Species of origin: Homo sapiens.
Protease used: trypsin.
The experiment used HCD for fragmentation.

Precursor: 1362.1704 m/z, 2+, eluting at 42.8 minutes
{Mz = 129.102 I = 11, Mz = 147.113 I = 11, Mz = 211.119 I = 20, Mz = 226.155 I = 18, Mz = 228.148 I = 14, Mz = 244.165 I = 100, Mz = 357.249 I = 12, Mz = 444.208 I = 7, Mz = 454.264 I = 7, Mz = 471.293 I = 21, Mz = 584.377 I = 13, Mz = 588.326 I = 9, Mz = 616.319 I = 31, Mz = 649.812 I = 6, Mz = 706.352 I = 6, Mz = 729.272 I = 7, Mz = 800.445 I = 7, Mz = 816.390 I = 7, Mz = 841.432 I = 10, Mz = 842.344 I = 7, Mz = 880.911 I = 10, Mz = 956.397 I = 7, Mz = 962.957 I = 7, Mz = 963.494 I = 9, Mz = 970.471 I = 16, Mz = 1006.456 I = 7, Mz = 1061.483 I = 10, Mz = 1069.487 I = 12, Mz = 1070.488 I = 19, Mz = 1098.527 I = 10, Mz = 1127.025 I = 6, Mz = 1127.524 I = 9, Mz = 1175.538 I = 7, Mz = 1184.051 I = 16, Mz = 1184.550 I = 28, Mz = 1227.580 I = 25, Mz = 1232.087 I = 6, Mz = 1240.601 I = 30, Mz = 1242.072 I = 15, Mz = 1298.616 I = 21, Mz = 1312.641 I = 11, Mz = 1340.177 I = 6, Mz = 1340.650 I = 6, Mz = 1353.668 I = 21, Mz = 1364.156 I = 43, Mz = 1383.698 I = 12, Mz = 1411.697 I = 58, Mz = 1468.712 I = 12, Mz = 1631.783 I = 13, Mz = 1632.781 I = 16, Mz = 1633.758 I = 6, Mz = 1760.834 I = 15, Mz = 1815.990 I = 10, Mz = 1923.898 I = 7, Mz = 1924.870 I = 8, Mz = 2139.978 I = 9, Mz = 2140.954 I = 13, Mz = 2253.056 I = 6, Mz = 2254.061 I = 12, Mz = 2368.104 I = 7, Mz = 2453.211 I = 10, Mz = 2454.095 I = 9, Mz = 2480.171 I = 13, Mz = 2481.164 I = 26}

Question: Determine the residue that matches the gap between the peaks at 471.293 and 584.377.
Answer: The step is 113.084; leucine or isoleucine (L/I) has residue mass 113.084 and matches it.

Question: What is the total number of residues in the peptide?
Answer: A total of 23 residues.

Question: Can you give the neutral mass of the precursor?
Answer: The neutral mass is 2722.326 Da, from (m/z − 1.00728) × 2.

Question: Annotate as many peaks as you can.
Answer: y1 +K = 147.113, y2 +P = 244.165, y3 +I = 357.249, y4 +N = 471.293, y5 +I = 584.377, y7 +SE = 800.445, y11 = 1312.641, b2 +AR = 228.148, b5 +PQY = 616.319, b7 +PQ = 841.432, b8 +E = 970.471, b9 +Q = 1098.527, b10 +E = 1227.580, b11 +A = 1298.616, b11²⁺ = 649.812, b12 +I = 1411.697, b12²⁺ = 706.352, b13 +G = 1468.712, b14 +Y = 1631.783, b14²⁺ = 816.390, b15 +E = 1760.834, b15²⁺ = 880.911, b16 +Y = 1923.898, b18 +SE = 2139.978, b18²⁺ = 1070.488, b19 +I = 2253.056, b19²⁺ = 1127.025, b20²⁺ +N = 1184.051, b21 +I = 2480.171, b21²⁺ = 1240.601, y1-H2O = 129.102, y2-H2O = 226.155, y4-NH3 = 454.264, y19-NH3 = 2254.061, y19-NH3²⁺ = 1127.524, b2-NH3 = 211.119, b18-H2O²⁺ = 1061.483, b20-NH3²⁺ = 1175.538, b21-NH3²⁺ = 1232.087, a5 = 588.326, a12 = 1383.698, parent-NH3²⁺ = 1353.668, SEIN internal = 444.208, b20²⁺+i = 1184.550, b14+i = 1632.781, b21+i = 2481.164

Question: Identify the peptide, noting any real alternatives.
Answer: ARPQYPQEQEAIGYEYSEINIPK
Conf.: 99%
Could also be: none

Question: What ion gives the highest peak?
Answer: m/z 244.165 corresponds to y2, i.e. the last 2 residues (PK), charge 1+.

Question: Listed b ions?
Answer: b2, b5, b7, b8, b9, b10, b11, b12, b13, b14, b15, b16, b18, b19, b20 and b21.

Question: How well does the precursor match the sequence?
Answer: The expected m/z is 1362.1692, making the error +0.9 ppm.

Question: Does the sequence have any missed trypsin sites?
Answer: None present.